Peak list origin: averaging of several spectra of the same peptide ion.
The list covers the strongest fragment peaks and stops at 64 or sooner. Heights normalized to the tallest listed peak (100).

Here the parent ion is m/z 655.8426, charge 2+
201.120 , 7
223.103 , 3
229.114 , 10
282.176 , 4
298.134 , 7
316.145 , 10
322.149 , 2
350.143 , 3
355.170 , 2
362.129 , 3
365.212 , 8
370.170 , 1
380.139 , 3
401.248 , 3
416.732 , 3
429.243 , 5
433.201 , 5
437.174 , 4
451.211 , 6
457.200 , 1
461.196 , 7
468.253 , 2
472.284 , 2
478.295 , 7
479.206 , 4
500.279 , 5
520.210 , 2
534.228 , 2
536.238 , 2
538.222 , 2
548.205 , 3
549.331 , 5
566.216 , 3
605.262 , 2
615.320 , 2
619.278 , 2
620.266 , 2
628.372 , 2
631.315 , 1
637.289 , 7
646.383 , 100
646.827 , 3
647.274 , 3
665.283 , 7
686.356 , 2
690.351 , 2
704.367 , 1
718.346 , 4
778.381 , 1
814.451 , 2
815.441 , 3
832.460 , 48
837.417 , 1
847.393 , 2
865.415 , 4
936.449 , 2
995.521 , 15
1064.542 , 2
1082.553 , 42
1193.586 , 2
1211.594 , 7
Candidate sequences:
#1 VESYWPALFAK (99%)
Calculated monoisotopic mass: 1309.6707 Da
Annotated peaks: a2 (201.12) | b2 (229.11) | internal-PAL (282.18) | b3-H2O (298.13) | b3 (316.15) | internal-YW-CO (322.15) | internal-YW (350.14) | internal-WPA (355.17) | internal-ESY-H2O (362.13) | y3 (365.21) | internal-ESY (380.14) | y7++ (416.73) | internal-PALF (429.24) | internal-SYW (437.17) | a4 (451.21) | b4-H2O (461.20) | internal-WPAL (468.25) | y4 (478.30) | b4 (479.21) | internal-PALFA (500.28) | internal-SYWP (534.23) | y5 (549.33) | internal-ESYW (566.22) | a5 (637.29) | y6 (646.38) | p-H2O++ (646.83) | b5-H2O (647.27) | b5 (665.28) | y7-NH3 (815.44) | y7 (832.46) | y8 (995.52) | y9-H2O (1064.54) | y9 (1082.55) | y10-H2O (1193.59) | y10 (1211.59)

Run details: The sample material stems from Zea mays. MS2 fragmentation method: CID.